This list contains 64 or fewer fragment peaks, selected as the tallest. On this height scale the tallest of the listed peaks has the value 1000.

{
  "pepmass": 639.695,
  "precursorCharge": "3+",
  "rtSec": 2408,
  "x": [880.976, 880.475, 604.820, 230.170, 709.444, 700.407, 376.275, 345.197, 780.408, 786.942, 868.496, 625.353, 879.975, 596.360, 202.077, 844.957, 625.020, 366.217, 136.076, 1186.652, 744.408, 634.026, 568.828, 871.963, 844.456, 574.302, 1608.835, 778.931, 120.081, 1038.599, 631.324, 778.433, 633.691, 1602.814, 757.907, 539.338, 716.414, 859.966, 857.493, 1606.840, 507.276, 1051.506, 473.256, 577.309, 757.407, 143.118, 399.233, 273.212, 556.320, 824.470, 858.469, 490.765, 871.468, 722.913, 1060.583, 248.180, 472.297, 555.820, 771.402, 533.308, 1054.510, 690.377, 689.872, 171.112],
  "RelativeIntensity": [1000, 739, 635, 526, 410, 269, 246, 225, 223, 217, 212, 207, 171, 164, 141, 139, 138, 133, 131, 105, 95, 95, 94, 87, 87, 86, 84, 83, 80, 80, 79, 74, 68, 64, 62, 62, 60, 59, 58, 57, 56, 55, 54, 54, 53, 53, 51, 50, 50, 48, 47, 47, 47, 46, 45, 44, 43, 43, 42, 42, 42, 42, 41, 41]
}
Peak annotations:
y(1) 376.275
y(2) 539.338
y(3) 596.360
y(4) 709.444
y(7) 1060.583
y(11)++ 722.913
y(12)++ 786.942
b(1) 345.197
b(2) 473.256
b(3) 574.302
b(4) 631.324
b(5) 744.408
b(6) 857.493
y(12)-NH3++ 778.433
a(5) 716.414
precursor-H2O+++ 633.691
Imm-Y 136.076
whole tag 230.170
precursor-H2O+++ iso1 634.026
y(12)-NH3++ iso1 778.931
Proposed peptide: [TMT6plex]-DQTGLITLDLGYK[TMT6plex] plus a sodium ion in place of a proton (+21.982 Da), site not determined, probable, 90%

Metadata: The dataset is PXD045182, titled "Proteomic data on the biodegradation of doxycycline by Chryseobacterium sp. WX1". The sample comes from Chryseobacterium sp. P567. Sample conditions: strain: WX1; material: cells; time: 24 h; medium: doxycycline degradation medium. Protein digestion was performed with trypsin. Precursors were fragmented using HCD; instrument: Orbitrap Exploris 480.